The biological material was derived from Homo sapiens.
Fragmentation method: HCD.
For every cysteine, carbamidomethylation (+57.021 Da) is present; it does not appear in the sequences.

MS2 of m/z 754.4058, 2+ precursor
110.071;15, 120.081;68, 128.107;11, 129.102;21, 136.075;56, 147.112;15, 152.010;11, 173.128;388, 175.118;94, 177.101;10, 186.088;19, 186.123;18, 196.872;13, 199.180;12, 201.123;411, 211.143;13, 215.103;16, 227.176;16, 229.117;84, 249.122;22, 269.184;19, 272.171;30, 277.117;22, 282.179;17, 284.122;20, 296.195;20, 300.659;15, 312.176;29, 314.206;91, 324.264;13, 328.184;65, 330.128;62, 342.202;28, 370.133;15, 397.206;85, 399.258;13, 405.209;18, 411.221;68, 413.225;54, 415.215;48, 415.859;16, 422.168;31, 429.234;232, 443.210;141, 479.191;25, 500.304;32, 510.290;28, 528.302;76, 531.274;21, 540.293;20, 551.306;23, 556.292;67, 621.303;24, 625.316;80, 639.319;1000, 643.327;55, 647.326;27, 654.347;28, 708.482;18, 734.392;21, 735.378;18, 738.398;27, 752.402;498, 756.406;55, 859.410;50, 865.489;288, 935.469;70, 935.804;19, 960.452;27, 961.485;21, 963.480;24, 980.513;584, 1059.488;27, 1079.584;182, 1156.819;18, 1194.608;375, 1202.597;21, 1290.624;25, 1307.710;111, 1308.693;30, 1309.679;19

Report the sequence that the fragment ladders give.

Since the precursor at m/z 754.4058 has charge 2+, its neutral mass is 1506.797 Da.

For the y series, read from the C-terminus and start from water plus a proton (19.018):
y1 175.118: +156.100 = R
y2 312.176: +137.058 = H
y3 413.225: +101.049 = T
y5 639.319: +226.094 = perhaps E + P (order unknown)
y6 752.402: +113.083 = L/I
y7 865.489: +113.087 = L/I
y8 980.513: +115.024 = D
y9 1079.584: +99.071 = V
y10 1194.608: +115.024 = D
Taking the last y ion from MH+ leaves 313.20 = a gap that this step does not resolve

From the N-terminus, the b series, with one proton (1.007) as its origin:
b2 201.123: +200.116 = perhaps L/I + S, or T + V (order unknown)
b3 314.206: +113.083 = L/I
b4 429.234: +115.028 = D
b5 528.302: +99.068 = V
b6 643.327: +115.025 = D
b7 756.406: +113.079 = L/I

Combined: <gap 200.116>LDVDLL<gap 226.094>THR. These steps give only the mass of each gap. Each L may be isoleucine.

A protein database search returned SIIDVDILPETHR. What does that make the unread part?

- SI: calculated 200.116, observed 200.116
- PE: calculated 226.095, observed 226.094
Its calculated mass is 1506.804 Da, and the precursor gives 1506.797.

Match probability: 99%
Identified fragments:
imm(H): 110.071
a2: 173.128
y1: 175.118
internal II-CO: 199.180
b2: 201.123
internal LP: 211.143
internal DV: 215.103
internal II: 227.176
internal ID: 229.117
b3-H2O: 296.195
y2: 312.176
b3: 314.206
internal IDV: 328.184
internal DVD: 330.128
internal IID: 342.202
b4-H2O: 411.221
y3: 413.225
b4: 429.234
internal IDVD: 443.210
a5: 500.304
b5-H2O: 510.290
b5: 528.302
y9^2: 540.293
y5-H2O: 621.303
b6-H2O: 625.316
y5: 639.319
b6: 643.327
y11^2: 654.347
y6-H2O: 734.392
y6-NH3: 735.378
b7-H2O: 738.398
y6: 752.402
b7: 756.406
y7: 865.489
y8-NH3: 963.480
y8: 980.513
y9: 1079.584
y10: 1194.608